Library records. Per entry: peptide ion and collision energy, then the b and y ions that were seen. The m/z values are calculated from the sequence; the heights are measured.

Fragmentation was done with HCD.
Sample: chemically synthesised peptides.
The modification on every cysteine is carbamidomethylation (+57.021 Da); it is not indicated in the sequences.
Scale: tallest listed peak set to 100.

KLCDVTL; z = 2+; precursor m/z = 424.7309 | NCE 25
m/z: 132.102 Int.: 100 (y1), m/z: 233.150 Int.: 66 (y2), m/z: 242.186 Int.: 2 (b2), m/z: 259.126 Int.: 1 (b4++), m/z: 308.660 Int.: 3 (b5++), m/z: 332.218 Int.: 1 (y3),
m/z: 359.184 Int.: 36 (b6++), m/z: 402.217 Int.: 7 (b3), m/z: 447.245 Int.: 1 (y4), m/z: 517.244 Int.: 18 (b4), m/z: 607.276 Int.: 1 (y5), m/z: 616.312 Int.: 91 (b5),
m/z: 717.360 Int.: 97 (b6)

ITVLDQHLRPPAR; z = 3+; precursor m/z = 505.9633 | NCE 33
m/z: 175.119 Int.: 12 (y1), m/z: 215.139 Int.: 17 (b2), m/z: 298.685 Int.: 1 (y5++), m/z: 314.207 Int.: 1 (b3), m/z: 343.209 Int.: 1 (y3), m/z: 355.227 Int.: 1 (y6++),
m/z: 423.756 Int.: 3 (y7++), m/z: 440.262 Int.: 12 (y4), m/z: 487.786 Int.: 43 (y8++), m/z: 545.299 Int.: 31 (y9++), m/z: 601.841 Int.: 68 (y10++), m/z: 651.375 Int.: 100 (y11++),
m/z: 701.899 Int.: 82 (y12++)

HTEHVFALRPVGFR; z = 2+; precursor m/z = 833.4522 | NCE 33
m/z: 175.119 Int.: 69 (y1), m/z: 239.114 Int.: 60 (b2), m/z: 368.156 Int.: 36 (b3), m/z: 379.209 Int.: 16 (y3), m/z: 505.215 Int.: 30 (b4), m/z: 575.330 Int.: 64 (y5),
m/z: 581.348 Int.: 6 (y10++), m/z: 604.284 Int.: 32 (b5), m/z: 649.878 Int.: 100 (y11++), m/z: 714.399 Int.: 56 (y12++), m/z: 731.431 Int.: 5 (y6), m/z: 746.396 Int.: 13 (b13++),
m/z: 751.352 Int.: 13 (b6), m/z: 764.923 Int.: 39 (y13++), m/z: 822.389 Int.: 11 (b7), m/z: 844.515 Int.: 5 (y7), m/z: 915.552 Int.: 7 (y8), m/z: 935.473 Int.: 6 (b8),
m/z: 1062.621 Int.: 20 (y9), m/z: 1091.574 Int.: 17 (b9), m/z: 1161.689 Int.: 7 (y10), m/z: 1287.696 Int.: 6 (b11), m/z: 1298.748 Int.: 9 (y11), m/z: 1344.717 Int.: 3 (b12),
m/z: 1427.791 Int.: 7 (y12), m/z: 1491.786 Int.: 14 (b13)

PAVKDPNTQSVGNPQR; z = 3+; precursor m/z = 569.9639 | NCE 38
m/z: 169.097 Int.: 47 (b2), m/z: 175.119 Int.: 19 (y1), m/z: 200.619 Int.: 5 (y3++), m/z: 268.166 Int.: 15 (b3), m/z: 286.151 Int.: 4 (y5++), m/z: 303.178 Int.: 4 (y2),
m/z: 304.674 Int.: 1 (b6++), m/z: 361.695 Int.: 5 (b7++), m/z: 396.261 Int.: 4 (b4), m/z: 400.230 Int.: 34 (y3), m/z: 412.219 Int.: 10 (b8++), m/z: 476.248 Int.: 3 (b9++),
m/z: 511.287 Int.: 20 (b5), m/z: 514.273 Int.: 12 (y4), m/z: 519.764 Int.: 3 (b10++), m/z: 569.299 Int.: 2 (b11++), m/z: 571.295 Int.: 95 (y5), m/z: 599.302 Int.: 4 (y11++),
m/z: 670.363 Int.: 37 (y6), m/z: 703.357 Int.: 2 (b14++), m/z: 720.863 Int.: 4 (y13++), m/z: 722.383 Int.: 8 (b7), m/z: 757.395 Int.: 100 (y7), m/z: 767.386 Int.: 3 (b15++),
m/z: 770.397 Int.: 2 (y14++), m/z: 823.431 Int.: 4 (b8), m/z: 885.454 Int.: 16 (y8), m/z: 951.489 Int.: 2 (b9), m/z: 986.501 Int.: 8 (y9), m/z: 1100.544 Int.: 2 (y10),
m/z: 1197.597 Int.: 11 (y11), m/z: 1312.624 Int.: 3 (y12)